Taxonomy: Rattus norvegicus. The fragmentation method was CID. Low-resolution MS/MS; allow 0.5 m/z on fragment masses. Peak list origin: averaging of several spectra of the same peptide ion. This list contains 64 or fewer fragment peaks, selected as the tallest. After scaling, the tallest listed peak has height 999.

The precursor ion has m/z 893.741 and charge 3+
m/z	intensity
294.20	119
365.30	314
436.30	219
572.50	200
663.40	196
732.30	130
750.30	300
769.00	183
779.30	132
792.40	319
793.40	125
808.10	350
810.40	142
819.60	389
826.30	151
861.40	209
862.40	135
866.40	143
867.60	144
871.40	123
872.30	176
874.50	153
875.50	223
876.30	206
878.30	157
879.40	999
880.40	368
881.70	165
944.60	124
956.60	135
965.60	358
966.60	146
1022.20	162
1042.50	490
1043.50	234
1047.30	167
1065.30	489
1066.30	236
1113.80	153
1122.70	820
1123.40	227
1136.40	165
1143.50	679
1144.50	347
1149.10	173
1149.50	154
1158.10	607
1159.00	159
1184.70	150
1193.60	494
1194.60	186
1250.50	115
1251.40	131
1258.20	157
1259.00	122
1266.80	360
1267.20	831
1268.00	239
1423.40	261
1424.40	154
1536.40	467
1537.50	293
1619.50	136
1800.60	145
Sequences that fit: {"TSWDFIEGEADDGITYSENIAAFK": 0.99}
Calculated monoisotopic mass: 2678.2024 Da
Share of listed intensity explained: 73%
Protein match: 2-Hydroxyacid oxidase 2 (Hao2, Q07523)
Residues: 20-43
Ions assigned: y2+ = 294.20; y3+ = 365.30; y4+ = 436.30; y10++ = 572.50; y6+ = 663.40; b6-H2O+ = 732.30; b6+ = 750.30; b14++ = 769.00; y7+ = 792.40; y7+ isotope = 793.40; y15++ = 808.10; b15-H2O++ = 810.40; b15++ = 819.60; y8-H2O+ or b7-H2O+ = 861.40; y16++ = 872.30; y8+ = 879.40; y8+ isotope = 880.40; b17++ = 944.60; y18-H2O++ = 956.60; y18++ = 965.60; y19++ = 1022.20; y9+ = 1042.50; y9+ isotope = 1043.50; b9-H2O+ = 1047.30; b9+ = 1065.30; b9+ isotope = 1066.30; b20++ = 1122.70; b10+ = 1136.40; y10+ = 1143.50; y10+ isotope = 1144.50; b21-H2O++ = 1149.10; b21++ = 1158.10; b22-H2O++ = 1184.70; b22++ = 1193.60; b11+ = 1251.40; b23-H2O++ = 1258.20; b23++ = 1267.20; b13+ = 1423.40; b13+ isotope = 1424.40; b16+ or y17+ = 1800.60